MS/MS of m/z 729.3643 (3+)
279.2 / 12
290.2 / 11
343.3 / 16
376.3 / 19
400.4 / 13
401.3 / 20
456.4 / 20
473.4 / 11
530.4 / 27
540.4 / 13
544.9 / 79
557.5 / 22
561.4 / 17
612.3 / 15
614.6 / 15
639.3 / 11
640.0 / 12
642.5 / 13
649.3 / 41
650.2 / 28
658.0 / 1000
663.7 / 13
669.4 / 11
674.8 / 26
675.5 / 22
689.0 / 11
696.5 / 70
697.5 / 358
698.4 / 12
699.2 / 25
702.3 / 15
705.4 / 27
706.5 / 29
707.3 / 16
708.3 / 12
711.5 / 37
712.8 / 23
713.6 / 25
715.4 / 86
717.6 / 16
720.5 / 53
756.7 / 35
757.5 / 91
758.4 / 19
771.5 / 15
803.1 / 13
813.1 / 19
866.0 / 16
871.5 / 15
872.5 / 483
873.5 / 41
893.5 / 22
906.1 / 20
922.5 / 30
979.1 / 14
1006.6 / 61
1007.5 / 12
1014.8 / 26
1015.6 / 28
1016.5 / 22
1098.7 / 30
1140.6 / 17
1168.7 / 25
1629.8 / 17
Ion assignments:
456.4  b2
544.9  y8(2+)
557.5  y4
658.0  y10(2+)
706.5  y11-H2O(2+)
715.4  y11(2+)
757.5  b4
758.4  b4 13C
872.5  b5
873.5  b5 13C
893.5  b12(2+)
922.5  y14(2+)
1006.6  b14(2+)
1098.7  b7
1629.8  b11
Ranking:
1. [+229.1629]-LLWDDPEC[+57.0215]EIERPER [0.99]
Elemental formula: C92[13C]4H149N24[15N]O31S; Mass error: +1.6 ppm; Explained intensity: 60%; Protein's organism: Homo sapiens; Stretches of unproven order: W3-D4, P6-E7, C8-E11, P13-E14

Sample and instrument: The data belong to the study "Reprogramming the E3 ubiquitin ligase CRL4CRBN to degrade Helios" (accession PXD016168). The sample was prepared from Homo sapiens. The sample: run type: fraction series; strain: Jurkat; material: cells; health: T-cell acute lymphoblastic leukemia cell line; time: 4 hours; tmt channels: vehicle (DMSO) x3, ALV1 1 µM, ALV2 1 µM; fraction: 13. The protease used was trypsin. Acquisition details: instrument Orbitrap Fusion Lumos, fragmentation CID. MS2 resolution: low (0.5 m/z tolerance).